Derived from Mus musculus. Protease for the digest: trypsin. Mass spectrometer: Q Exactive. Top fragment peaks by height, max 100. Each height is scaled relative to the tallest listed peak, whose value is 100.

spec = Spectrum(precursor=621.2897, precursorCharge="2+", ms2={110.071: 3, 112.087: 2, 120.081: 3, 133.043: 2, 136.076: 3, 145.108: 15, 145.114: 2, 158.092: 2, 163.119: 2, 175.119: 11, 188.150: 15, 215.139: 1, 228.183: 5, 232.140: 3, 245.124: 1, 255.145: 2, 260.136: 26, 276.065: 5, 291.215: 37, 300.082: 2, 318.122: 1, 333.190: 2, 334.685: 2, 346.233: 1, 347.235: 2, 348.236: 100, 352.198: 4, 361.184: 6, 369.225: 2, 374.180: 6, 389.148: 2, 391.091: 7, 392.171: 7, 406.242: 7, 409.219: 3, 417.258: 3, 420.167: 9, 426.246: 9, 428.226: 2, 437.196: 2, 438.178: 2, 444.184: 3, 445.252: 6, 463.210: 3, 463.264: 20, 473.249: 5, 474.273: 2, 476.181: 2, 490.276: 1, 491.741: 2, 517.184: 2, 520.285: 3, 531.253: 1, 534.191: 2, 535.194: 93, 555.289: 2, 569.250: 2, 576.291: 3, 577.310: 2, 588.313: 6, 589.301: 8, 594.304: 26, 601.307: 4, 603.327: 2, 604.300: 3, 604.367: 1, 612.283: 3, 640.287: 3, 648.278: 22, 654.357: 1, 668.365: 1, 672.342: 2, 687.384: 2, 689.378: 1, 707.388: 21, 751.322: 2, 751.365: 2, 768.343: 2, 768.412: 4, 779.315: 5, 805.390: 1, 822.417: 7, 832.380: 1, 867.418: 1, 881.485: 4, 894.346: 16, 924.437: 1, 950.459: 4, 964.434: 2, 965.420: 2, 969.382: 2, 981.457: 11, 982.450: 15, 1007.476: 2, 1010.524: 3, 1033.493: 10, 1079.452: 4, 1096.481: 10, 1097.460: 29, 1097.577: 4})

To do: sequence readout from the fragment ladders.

The uncharged mass of the precursor at m/z 621.2897 (2+) is 1240.565 Da.

y series, read from the C-terminus, starting from water plus a proton (19.018):
y1 291.215: +272.197 = K(+144.10)
y2 348.236: +57.021 = G
y3 463.264: +115.028 = D
y4 594.304: +131.040 = M
y5 707.388: +113.084 = L/I
y6 822.417: +115.029 = D
y7 982.450: +160.033 = C(+57.02)
From: last y ion; to: whole peptide (MH+); difference: 259.12 = D with the terminal +144.10

Start at 1.007 (a proton) and follow the b series from the N-terminus:
b1 260.136: +259.129 = D with the terminal +144.10
b2 420.167: +160.031 = C(+57.02)
b3 535.194: +115.027 = D
b4 648.278: +113.084 = L/I
b5 779.315: +131.037 = M
b6 894.346: +115.031 = D
Final b -> MH+ less water: 329.22 = perhaps G + K(+144.10) (order unknown)

Peptide: [iTRAQ4plex]-DC[Carbamidomethyl]DIMDGK[iTRAQ4plex] | calculated mass: 1240.567 Da. The ladders do not distinguish L from I.

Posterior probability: 99%
Identified fragments: 133.043: Imm-C(cam); 145.108: cleaved tag; 232.140: a1; 260.136: b1; 276.065: internal C[Carbamidomethyl]D; 291.215: y1; 348.236: y2; 389.148: internal C[Carbamidomethyl]DI; 392.171: a2; 420.167: b2; 445.252: y3-H2O; 463.264: y3; 517.184: b3-H2O; 535.194: b3; 576.291: y4-H2O; 594.304: y4; 612.283: p-H2O 2+; 648.278: b4; 689.378: y5-H2O; 707.388: y5; 751.322: a5; 779.315: b5; 805.390: y6-NH3; 822.417: y6; 894.346: b6; 964.434: y7-H2O; 965.420: y7-NH3; 982.450: y7